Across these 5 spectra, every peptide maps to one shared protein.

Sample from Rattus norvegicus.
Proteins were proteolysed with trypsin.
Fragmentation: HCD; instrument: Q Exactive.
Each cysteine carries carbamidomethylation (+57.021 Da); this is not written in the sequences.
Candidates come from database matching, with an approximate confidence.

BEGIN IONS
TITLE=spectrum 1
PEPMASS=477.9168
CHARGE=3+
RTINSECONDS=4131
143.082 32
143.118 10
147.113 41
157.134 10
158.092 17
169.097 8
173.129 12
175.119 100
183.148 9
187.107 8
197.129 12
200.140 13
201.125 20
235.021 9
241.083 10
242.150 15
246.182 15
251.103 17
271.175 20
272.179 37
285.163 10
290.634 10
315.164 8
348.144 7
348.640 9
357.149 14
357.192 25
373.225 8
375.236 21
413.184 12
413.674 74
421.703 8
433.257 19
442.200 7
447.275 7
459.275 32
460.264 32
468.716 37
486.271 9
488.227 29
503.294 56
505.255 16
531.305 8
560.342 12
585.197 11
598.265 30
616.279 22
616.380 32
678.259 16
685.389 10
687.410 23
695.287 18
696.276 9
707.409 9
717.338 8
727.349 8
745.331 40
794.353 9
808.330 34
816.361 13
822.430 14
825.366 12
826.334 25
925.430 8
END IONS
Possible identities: {"RAEMQEAIQSLR": 0.99}
Fragment matches:
175.119 y1
503.294 y4
745.331 b6
616.380 y5
598.265 b5-H2O
488.227 b4
357.192 b3
687.410 y6
616.279 b5
375.236 y3
271.175 y2-NH3
158.092 y1-NH3
816.361 b7
486.271 y4-NH3
717.338 a6

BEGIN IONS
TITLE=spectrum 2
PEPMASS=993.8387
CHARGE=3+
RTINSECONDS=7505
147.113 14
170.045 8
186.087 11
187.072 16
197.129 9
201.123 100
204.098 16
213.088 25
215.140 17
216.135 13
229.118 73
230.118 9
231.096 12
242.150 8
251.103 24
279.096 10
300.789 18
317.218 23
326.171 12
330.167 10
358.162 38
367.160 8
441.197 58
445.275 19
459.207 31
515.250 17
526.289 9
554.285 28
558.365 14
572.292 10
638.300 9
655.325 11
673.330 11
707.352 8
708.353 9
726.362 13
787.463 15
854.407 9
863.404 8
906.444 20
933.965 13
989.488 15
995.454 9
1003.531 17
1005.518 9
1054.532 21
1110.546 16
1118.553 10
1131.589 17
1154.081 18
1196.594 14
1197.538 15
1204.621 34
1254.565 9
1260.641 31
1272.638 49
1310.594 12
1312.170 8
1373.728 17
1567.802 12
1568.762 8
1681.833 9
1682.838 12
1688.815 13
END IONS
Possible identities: {"DLETLTAQIQNANGHLEQTDTQIQGLK": 0.99}
Fragment matches:
201.123 a2
229.118 b2
441.197 b4-H2O
358.162 b3
1204.621 y22 2+
1260.641 y11
459.207 b4
554.285 b5-H2O
213.088 internal-ET-H2O
317.218 y3
1054.532 y19 2+
445.275 y4
1154.081 y21 2+
1373.728 y12
1003.531 y9
1131.589 y10
215.140 internal-TL
989.488 y18-NH3 2+
787.463 y7
147.113 y1
558.365 y5
726.362 b7-H2O
933.965 y17 2+
1567.802 y14
1682.838 y15 isotope
231.096 internal-ET
655.325 b6-H2O
673.330 b6
186.087 internal-NA
1118.553 y20 2+
330.167 a3
572.292 b5
197.129 internal-TL-H2O
1681.833 y15
242.150 internal-QI

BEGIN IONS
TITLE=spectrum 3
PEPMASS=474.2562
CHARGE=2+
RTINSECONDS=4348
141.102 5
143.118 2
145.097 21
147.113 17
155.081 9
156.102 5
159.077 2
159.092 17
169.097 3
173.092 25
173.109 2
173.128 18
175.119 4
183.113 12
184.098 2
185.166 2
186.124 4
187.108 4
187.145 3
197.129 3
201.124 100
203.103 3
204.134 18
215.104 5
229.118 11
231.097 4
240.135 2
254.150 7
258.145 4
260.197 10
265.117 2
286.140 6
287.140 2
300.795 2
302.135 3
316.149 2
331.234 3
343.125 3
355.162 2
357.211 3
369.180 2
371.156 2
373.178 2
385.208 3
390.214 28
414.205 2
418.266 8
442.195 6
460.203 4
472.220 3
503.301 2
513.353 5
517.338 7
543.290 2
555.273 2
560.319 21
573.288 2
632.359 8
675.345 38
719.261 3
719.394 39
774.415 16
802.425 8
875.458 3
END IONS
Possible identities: {"DLSDVSALK": 0.99}
Fragment matches:
201.124 a2
719.394 y7
147.113 y1
229.118 b2
260.197 y2
418.266 y4
632.359 y6
517.338 y5
258.145 internal-VSA
302.135 internal-SDV
331.234 y3
240.135 internal-VSA-H2O
316.149 b3

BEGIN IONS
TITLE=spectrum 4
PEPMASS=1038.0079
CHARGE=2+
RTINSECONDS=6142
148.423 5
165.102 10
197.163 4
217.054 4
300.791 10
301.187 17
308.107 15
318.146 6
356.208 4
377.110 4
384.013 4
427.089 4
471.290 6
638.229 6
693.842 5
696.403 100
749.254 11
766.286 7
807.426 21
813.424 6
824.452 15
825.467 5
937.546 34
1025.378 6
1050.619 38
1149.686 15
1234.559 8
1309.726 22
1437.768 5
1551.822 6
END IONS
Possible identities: {"FCTDNQCVILQPQGLGPK": 0.99}
Fragment matches:
696.403 y7
1050.619 y10
937.546 y9
1309.726 y12
807.426 y8-NH3
301.187 y3
308.107 b2
824.452 y8
1149.686 y11
749.254 b6-NH3
766.286 b6
471.290 y5
1025.378 b8
638.229 b5
1551.822 y14
1437.768 y13
377.110 internal-CTD

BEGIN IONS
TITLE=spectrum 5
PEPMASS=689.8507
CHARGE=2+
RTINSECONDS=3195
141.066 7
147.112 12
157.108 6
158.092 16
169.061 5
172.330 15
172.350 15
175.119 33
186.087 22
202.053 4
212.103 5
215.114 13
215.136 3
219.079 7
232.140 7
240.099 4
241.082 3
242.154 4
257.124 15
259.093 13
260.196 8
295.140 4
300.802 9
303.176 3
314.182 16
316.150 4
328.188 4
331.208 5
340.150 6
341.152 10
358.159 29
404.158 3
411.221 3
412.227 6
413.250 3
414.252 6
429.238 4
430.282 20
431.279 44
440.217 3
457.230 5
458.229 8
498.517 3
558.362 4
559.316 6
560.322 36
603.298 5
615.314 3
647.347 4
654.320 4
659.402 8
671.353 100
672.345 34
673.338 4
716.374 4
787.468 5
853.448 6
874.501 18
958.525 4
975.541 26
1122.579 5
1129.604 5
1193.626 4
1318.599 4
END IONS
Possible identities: {"ANAM[+15.9949]TSQTQGLLK": 0.99}
Fragment matches:
975.541 y9
186.087 b2
874.501 y8
158.092 a2
257.124 b3
147.112 y1
260.196 y2
659.402 y6
169.061 b2-NH3
787.468 y7
1122.579 y10
240.099 b3-NH3
958.525 y9-NH3
429.238 y8-NH3 2+
558.362 y5
1193.626 y11
404.158 b4

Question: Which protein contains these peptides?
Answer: C-type lectin domain family 4 member F (Clec4f, P10716).

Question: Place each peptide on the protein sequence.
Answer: FCTDNQCVILQPQGLGPK (13-30), RAEMQEAIQSLR (100-111), ANAMTSQTQGLLK (192-204), DLETLTAQIQNANGHLEQTDTQIQGLK (280-306), DLSDVSALK (339-347).

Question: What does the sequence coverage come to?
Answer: 79 of 550 residues, which is 14%.